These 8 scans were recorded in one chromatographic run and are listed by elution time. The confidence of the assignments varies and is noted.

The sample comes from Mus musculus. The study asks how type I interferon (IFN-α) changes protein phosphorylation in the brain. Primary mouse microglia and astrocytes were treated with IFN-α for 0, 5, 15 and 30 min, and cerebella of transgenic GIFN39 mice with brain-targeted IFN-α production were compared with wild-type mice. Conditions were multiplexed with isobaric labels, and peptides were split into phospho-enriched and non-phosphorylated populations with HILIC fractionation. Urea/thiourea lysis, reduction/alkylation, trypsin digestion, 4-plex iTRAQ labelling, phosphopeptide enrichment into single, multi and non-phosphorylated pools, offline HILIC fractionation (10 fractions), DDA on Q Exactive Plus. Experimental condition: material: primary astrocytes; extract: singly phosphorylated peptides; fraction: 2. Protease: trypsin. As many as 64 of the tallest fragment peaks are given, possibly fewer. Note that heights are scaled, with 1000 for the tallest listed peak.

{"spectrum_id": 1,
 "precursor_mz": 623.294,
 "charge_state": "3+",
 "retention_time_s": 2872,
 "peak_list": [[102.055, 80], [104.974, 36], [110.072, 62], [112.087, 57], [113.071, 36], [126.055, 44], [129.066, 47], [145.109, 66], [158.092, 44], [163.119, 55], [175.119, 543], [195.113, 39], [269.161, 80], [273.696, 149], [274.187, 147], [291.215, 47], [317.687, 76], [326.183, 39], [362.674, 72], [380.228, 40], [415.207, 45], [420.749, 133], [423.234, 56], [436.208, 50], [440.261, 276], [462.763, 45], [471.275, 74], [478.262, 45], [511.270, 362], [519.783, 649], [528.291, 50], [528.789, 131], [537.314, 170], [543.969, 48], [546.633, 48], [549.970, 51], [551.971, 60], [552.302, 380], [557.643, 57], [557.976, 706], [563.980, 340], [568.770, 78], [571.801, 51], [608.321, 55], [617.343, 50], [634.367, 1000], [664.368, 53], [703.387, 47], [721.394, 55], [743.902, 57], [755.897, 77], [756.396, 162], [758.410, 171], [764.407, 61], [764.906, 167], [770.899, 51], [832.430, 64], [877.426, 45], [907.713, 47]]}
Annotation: y1 175.119; y4 440.261; y5 537.314; y5 2+ 269.161; y6 634.367; y6 2+ 317.687; y1-NH3 158.092; y3-NH3 326.183; y4-NH3 423.234; y6-NH3 617.343; y7-H3PO4 703.387; y8-H3PO4 832.430; b3-H3PO4 415.207; b4-H3PO4 528.291; b6-H3PO4 2+ 420.749; b8-H3PO4 2+ 568.770; imm. E 102.055; imm. R-NH3 112.087; cleaved tag 145.109
ID: [iTRAQ4plex]-S[Phospho]NSLRRES[Phospho]PPPPAR, probability 0.75 / [iTRAQ4plex]-SNS[Phospho]LRRES[Phospho]PPPPAR, probability 0.25
Same sequence; the site is what is uncertain.

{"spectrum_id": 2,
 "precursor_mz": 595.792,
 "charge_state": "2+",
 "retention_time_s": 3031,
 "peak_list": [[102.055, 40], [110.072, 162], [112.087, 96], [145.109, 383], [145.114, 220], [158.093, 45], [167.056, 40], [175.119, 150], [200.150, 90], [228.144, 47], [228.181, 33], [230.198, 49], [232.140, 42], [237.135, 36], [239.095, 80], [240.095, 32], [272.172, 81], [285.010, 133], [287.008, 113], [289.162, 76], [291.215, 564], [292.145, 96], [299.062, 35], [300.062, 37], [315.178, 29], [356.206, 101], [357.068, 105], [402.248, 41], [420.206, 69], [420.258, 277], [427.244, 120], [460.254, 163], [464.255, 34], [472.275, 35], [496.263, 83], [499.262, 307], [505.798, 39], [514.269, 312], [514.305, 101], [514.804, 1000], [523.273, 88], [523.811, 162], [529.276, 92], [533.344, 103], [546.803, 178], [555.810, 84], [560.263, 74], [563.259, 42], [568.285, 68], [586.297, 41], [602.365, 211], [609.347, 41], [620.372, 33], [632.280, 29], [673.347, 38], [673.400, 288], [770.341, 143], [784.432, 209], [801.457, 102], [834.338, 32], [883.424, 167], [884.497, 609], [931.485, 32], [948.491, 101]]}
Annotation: y1 291.215; y2 420.258; y3 533.344; b1 292.145; b2 420.206; y2-H2O 402.248; y4-H3PO4 602.365; y5-H3PO4 673.400; y6-H3PO4 801.457; b2-CH4SO 356.206; b3-CH4SO 427.244; b4-H3PO4 560.263; b5-H3PO4 673.347; p-H3PO4 2+ 546.803; imm. E 102.055; cleaved tag 145.109
ID: [iTRAQ4plex]-M[Oxidation]QAS[Phospho]IEK[iTRAQ4plex], probability 0.99
Elemental formula: C41[13C]6H84N11[15N]2O18PS
Cleavages seen: 5 of 6
Residues whose order the peaks leave open: A3-S4

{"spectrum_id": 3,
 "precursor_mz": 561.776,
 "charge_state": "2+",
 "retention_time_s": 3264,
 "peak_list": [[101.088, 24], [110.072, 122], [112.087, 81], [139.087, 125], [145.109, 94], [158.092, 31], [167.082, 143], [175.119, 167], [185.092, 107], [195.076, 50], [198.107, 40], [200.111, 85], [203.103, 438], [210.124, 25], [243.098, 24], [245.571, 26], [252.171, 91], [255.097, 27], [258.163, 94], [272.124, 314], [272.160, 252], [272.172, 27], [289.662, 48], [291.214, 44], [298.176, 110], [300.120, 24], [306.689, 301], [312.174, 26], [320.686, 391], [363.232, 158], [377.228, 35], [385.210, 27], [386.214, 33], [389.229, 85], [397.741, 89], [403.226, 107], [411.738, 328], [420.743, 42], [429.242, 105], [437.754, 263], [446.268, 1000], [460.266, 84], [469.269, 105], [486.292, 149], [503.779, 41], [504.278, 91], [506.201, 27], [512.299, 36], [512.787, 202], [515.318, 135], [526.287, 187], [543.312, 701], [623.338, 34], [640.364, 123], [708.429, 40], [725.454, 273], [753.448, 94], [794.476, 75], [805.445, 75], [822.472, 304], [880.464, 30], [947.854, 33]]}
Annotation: y2 203.103; b3 486.292; b4 543.312; b4 2+ 272.160; b5 640.364; b5 2+ 320.686; b6 753.448; b6 2+ 377.228; y2-H2O 185.092; y3-H3PO4 272.124; y4-H3PO4 385.210; b3-NH3 469.269; b4-NH3 526.287; b5-NH3 623.338; b5-NH3 2+ 312.174; b7-H3PO4 822.472; b7-H3PO4 2+ 411.738; b8-H3PO4 2+ 460.266; a4 515.318; a6 725.454; p-H3PO4 2+ 512.787; imm. R-NH3 112.087; cleaved tag 145.109
ID: [iTRAQ4plex]-RANGPLS[Phospho]PS, probability 0.99
Elemental formula: C41[13C]3H76N14[15N]O17P
Cleavages seen: 5 of 8
Residues whose order the peaks leave open: R1-N3, P8-S9

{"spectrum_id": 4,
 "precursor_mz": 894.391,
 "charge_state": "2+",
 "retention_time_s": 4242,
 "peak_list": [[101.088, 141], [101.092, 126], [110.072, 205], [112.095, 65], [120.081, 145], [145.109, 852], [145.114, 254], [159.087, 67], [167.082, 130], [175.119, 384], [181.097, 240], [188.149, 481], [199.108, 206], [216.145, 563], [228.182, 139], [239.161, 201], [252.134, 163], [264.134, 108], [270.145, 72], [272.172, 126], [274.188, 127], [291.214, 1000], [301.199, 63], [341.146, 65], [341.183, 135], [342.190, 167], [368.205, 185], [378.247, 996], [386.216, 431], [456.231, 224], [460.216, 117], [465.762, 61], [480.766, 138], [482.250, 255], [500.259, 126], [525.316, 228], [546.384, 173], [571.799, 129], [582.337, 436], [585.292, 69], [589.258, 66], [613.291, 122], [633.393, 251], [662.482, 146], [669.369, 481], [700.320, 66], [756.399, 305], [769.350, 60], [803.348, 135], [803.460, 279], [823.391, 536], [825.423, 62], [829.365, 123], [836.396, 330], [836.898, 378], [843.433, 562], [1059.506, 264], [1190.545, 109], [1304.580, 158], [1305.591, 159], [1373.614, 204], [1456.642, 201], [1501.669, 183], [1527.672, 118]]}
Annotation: y1 291.214; y2 378.247; y3 525.316; y4 582.337; y5 669.369; y6 756.399; y7 843.433; y9 1059.506; y10 1190.545; y12 1304.580; b1 216.145; y1-NH3 274.188; y7-H2O 825.423; y13-H3PO4 1373.614; b3-H3PO4 386.216; b5-H3PO4 500.259; a1 188.149; imm. F 120.081; cleaved tag 145.109; y12 13C 1305.591
ID: [iTRAQ4plex]-ATS[Phospho]GGMSESSSGFSK[iTRAQ4plex], probability 0.95
Elemental formula: C64[13C]6H115N18[15N]2O30PS
Cleavages seen: 11 of 14
Residues whose order the peaks leave open: T2-S3, S7-E8

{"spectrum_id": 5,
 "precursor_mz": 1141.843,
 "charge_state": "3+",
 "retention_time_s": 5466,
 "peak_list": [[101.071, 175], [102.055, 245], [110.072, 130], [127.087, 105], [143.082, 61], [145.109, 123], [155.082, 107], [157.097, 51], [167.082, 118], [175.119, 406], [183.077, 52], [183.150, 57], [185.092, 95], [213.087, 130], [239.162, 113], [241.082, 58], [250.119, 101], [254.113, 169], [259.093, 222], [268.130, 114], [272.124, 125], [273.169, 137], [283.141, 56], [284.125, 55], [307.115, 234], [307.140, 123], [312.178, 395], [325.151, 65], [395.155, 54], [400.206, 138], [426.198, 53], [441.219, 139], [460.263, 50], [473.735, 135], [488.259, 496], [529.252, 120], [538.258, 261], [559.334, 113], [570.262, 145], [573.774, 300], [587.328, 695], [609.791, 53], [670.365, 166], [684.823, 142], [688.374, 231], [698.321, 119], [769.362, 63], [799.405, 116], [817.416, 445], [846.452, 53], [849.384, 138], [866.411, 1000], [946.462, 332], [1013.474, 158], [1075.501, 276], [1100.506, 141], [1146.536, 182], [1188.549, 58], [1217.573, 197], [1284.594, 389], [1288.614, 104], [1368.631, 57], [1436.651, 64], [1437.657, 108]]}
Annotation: y1 175.119; y2 312.178; y3 441.219; y4 570.262; y5 698.321; y6 769.362; y7 866.411; y8 1013.474; y9 1100.506; y11 1284.594; b1 273.169; b3 488.259; b4 587.328; b5 688.374; b6 817.416; b7 946.462; b8 1075.501; b9 1146.536; b10 1217.573; b11 1288.614; y7-NH3 849.384; b5-H2O 670.365; b6-H2O 799.405; a3 460.263; a4 559.334; int(GP-CO) 127.087; int(AA) 143.082; int(GP) 155.082; int(PS-CO) 157.097; int(PS-H2O) 167.082; int(PS) 185.092; int(EE-H2O) 241.082; int(EAA-H2O) 254.113; int(EE) 259.093; int(EAA) 272.124; int(EGP) 284.125; int(PAQE) 426.198; imm. Q 101.071; imm. E 102.055; imm. H 110.072; cleaved tag 145.109
ID: [iTRAQ4plex]-QSQVTEEEAAAAQTEGPST[Phospho]PSSFPAQEEHR, probability 0.60 / [iTRAQ4plex]-QSQVTEEEAAAAQTEGPS[Phospho]TPSSFPAQEEHR, probability 0.20 / [iTRAQ4plex]-QSQVTEEEAAAAQT[Phospho]EGPSTPSSFPAQEEHR, probability 0.15
Same sequence; the site is what is uncertain.

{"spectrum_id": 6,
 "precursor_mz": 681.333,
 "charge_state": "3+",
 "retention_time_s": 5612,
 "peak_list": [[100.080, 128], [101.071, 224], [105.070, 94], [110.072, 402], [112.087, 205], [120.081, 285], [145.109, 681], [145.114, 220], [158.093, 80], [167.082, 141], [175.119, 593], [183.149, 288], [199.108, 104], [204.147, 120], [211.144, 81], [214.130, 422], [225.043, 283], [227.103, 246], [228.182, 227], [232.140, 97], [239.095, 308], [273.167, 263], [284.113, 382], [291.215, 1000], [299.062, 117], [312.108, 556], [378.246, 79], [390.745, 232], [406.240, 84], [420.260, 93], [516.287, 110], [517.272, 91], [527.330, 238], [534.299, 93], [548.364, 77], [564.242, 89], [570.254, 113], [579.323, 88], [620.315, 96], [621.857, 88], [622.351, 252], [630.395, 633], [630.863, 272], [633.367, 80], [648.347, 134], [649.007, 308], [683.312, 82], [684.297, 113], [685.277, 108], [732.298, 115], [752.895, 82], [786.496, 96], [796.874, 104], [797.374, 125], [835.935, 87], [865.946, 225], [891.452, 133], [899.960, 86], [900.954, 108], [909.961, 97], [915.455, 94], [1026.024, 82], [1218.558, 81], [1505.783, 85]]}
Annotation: y1 291.215; y2 420.260; y4 630.395; y5 786.496; y9 2+ 630.863; y11 2+ 752.895; y13 2+ 865.946; b1 312.108; y9-H2O 2+ 621.857; y9-NH3 2+ 622.351; b5-H3PO4 684.297; a1 284.113; imm. Q 101.071; imm. R-NH3 112.087; imm. F 120.081; cleaved tag 145.109
ID: [iTRAQ4plex]-S[Phospho]PEEDQQAFRPLEK[iTRAQ4plex], probability 0.99
Elemental formula: C80[13C]6H137N22[15N]2O31P
Cleavages seen: 7 of 13
Residues whose order the peaks leave open: P2-E3, E4-D5, Q6-F9, P11-L12

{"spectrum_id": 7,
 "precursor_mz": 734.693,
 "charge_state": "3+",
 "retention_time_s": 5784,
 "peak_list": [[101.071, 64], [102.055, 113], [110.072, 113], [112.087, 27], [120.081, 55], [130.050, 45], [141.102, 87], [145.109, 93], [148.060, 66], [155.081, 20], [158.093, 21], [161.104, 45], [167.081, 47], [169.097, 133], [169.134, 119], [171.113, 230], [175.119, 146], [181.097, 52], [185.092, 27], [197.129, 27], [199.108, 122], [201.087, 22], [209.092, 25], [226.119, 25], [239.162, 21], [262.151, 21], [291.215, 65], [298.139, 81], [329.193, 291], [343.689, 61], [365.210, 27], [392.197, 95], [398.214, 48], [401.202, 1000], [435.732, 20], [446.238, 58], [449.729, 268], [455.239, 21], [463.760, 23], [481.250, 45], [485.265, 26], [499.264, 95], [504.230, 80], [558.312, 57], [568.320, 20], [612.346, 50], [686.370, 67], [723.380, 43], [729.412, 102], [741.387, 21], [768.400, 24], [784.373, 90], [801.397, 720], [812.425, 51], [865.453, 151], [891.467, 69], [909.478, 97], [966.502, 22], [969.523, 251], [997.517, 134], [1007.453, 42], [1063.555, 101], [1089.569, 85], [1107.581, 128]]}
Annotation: y1 175.119; y3 329.193; y9 1007.453; y9 2+ 504.230; b4 558.312; b5 686.370; b5 2+ 343.689; b6 801.397; b6 2+ 401.202; b7 2+ 449.729; b8 997.517; b8 2+ 499.264; y1-NH3 158.093; y4-H3PO4 398.214; y6-H3PO4 612.346; y7-H3PO4 741.387; y8-H3PO4 812.425; y9-H3PO4 909.478; y9-H3PO4 2+ 455.239; y11-H3PO4 1107.581; b6-NH3 784.373; b6-H2O 2+ 392.197; a8 969.523; int(PA-CO) 141.102; int(PG) 155.081; int(PA) 169.097; int(PV-CO) 169.134; int(PT-CO) 171.113; int(PT-H2O) 181.097; int(PV) 197.129; int(PT) 199.108; int(AE) 201.087; int(PAE) 298.139; imm. Q 101.071; imm. E 102.055; imm. R-NH3 112.087; cleaved tag 145.109
ID: [iTRAQ4plex]-RAGEQDPVPTPAELTS[Phospho]PGR, probability 0.95
Elemental formula: C87[13C]3H149N27[15N]O34P
Cleavages seen: 8 of 18
Residues whose order the peaks leave open: R1-E4, P9-T10, P11-S16, P17-G18

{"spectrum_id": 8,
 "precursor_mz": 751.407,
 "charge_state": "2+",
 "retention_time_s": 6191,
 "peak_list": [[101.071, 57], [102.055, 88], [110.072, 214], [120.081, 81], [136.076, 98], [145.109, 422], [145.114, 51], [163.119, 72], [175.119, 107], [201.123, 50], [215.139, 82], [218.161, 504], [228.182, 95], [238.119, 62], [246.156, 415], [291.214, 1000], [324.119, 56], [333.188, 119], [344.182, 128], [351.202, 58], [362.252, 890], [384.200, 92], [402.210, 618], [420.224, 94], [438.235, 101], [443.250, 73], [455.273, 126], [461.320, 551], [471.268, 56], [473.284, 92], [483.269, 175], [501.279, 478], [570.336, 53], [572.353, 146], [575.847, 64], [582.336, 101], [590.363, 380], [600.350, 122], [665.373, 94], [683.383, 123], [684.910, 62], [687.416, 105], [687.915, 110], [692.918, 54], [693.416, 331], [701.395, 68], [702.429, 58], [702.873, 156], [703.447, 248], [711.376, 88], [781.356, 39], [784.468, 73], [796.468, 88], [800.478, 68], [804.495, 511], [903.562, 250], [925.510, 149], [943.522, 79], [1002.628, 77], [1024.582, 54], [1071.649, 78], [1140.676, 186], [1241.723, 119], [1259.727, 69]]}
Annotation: y1 291.214; y2 362.252; y3 461.320; y4 590.363; y5 703.447; y6 804.495; y7 903.562; y8 1002.628; b1 246.156; b2 333.188; y4-H2O 572.353; y9-H3PO4 1071.649; b3-H3PO4 402.210; b4-H3PO4 501.279; b5-H3PO4 600.350; b6-H3PO4 701.395; b6-H2O 781.356; b8-H3PO4 943.522; a1 218.161; int(VT) 201.123; int(TL) 215.139; int(TLE) 344.182; int(VTLE) 443.250; imm. E 102.055; cleaved tag 145.109
ID: [iTRAQ4plex]-TSS[Phospho]VVTLEVAK[iTRAQ4plex], probability 0.99
Elemental formula: C57[13C]6H113N14[15N]2O23P
Cleavages seen: 10 of 10
Residues whose order the peaks leave open: none